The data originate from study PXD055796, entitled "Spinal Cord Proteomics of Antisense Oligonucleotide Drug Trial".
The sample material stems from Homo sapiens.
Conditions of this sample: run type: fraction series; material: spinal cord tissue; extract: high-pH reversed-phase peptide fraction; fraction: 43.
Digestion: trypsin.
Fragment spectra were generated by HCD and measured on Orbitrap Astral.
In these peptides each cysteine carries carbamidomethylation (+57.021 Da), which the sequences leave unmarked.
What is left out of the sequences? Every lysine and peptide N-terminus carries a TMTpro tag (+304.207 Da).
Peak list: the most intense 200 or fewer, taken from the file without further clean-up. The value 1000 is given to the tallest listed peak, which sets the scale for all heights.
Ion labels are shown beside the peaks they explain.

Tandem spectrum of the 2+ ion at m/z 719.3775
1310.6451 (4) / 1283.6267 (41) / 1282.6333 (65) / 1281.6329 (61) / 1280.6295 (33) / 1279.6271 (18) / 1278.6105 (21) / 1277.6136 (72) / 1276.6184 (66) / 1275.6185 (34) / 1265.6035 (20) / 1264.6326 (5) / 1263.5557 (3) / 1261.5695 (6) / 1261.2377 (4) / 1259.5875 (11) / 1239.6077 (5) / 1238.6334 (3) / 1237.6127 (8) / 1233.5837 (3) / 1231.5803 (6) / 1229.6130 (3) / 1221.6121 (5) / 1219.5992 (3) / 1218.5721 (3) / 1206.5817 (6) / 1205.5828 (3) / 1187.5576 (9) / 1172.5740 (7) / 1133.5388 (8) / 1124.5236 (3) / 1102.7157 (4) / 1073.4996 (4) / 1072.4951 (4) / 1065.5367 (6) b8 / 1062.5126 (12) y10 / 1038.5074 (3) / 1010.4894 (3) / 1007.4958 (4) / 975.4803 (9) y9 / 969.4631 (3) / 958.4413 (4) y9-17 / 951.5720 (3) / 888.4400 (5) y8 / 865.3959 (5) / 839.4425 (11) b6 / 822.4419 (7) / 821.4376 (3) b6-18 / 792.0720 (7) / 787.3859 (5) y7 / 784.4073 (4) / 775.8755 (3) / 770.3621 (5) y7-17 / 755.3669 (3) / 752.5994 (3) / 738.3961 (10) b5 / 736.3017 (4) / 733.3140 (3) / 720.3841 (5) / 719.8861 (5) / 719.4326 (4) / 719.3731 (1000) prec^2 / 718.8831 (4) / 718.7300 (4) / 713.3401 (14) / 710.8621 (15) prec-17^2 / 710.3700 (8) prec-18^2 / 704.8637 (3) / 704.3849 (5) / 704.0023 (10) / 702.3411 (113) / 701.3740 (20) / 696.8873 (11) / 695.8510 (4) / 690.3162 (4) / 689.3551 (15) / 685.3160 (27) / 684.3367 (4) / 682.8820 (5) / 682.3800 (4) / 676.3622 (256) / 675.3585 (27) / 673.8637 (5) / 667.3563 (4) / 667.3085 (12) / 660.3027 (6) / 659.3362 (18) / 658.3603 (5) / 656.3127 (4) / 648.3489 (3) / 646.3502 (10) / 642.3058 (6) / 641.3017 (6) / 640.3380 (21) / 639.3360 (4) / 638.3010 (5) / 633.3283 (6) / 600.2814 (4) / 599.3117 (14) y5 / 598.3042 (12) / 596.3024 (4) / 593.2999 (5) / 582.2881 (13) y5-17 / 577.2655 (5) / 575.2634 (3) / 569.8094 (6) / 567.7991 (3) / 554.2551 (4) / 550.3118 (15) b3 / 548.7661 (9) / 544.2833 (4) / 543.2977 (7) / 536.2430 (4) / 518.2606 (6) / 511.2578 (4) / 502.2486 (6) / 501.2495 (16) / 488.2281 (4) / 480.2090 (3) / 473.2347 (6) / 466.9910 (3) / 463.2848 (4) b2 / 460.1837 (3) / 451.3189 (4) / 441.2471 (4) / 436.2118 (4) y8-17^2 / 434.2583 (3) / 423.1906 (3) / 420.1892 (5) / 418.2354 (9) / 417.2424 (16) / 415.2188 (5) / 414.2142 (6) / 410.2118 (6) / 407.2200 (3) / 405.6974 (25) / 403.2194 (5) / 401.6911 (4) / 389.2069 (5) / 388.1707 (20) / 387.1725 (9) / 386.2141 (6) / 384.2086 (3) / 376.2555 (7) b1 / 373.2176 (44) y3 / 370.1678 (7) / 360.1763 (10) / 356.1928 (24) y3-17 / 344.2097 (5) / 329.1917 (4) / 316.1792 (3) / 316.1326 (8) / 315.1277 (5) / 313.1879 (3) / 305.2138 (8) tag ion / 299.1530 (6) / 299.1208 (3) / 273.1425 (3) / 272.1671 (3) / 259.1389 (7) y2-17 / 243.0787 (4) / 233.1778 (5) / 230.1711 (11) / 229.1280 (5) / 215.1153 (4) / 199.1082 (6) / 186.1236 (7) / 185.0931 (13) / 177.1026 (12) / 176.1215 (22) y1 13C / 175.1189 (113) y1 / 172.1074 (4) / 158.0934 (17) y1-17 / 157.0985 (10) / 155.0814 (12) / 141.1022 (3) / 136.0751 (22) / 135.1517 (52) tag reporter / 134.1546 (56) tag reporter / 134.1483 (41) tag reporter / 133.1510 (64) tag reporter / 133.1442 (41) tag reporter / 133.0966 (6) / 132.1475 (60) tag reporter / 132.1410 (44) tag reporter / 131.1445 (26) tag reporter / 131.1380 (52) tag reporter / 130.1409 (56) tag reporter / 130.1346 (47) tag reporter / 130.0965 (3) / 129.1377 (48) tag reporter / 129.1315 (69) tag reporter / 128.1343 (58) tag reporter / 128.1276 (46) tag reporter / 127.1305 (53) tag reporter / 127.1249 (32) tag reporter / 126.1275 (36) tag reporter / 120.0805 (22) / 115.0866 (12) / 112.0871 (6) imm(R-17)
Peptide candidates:
- ASSTSTPEPTR [99%]
Modified residues: only the fixed ones
Precursor error: -1.9 ppm
Bonds covered: 8 of 10
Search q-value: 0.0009
From protein: Protein enabled homolog (ENAH, Q8N8S7)
Protein's organism: Homo sapiens